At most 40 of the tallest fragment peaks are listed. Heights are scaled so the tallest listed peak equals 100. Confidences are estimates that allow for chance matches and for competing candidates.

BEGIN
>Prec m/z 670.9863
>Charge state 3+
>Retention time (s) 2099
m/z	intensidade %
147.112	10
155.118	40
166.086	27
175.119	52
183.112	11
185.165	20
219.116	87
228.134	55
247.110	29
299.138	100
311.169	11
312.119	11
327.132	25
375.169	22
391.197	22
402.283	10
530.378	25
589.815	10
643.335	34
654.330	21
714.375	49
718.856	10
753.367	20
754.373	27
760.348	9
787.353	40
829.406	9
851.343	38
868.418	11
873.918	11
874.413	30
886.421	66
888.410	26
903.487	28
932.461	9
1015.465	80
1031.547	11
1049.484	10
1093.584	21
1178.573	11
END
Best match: M(ox)VQEAEEFQEEDKKVR
Confidence: secure, 99%
Modified residues: oxidation on M1
Formula: C84H135N23O32S
Intensity explained: 35%
Backbone bonds with an ion: 12 of 15
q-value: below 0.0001
Protein match: Uncharacterized protein (PANT1444_LOCUS8548, A0A7S0EII7)
Residues: 558-573
Protein's organism: Phaeocystis antarctica
Measured neutral mass: 2009.937 Da
Fragment annotation:
175.119 → y1
183.112 → b2-CH4SO
219.116 → a2
247.110 → b2
311.169 → b3-CH4SO
375.169 → b3
402.283 → y3
530.378 → y4
589.815 → y9 2+
654.330 → y10 2+
718.856 → y11 2+
754.373 → y12 2+
873.918 → y14-H2O 2+
874.413 → y14-NH3 2+
903.487 → y7
932.461 → y15 2+
1031.547 → y8

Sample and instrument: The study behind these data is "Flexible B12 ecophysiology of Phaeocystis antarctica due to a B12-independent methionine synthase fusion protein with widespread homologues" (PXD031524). Sample from Phaeocystis antarctica. Proteins were digested with trypsin. The measurements were made on Q Exactive.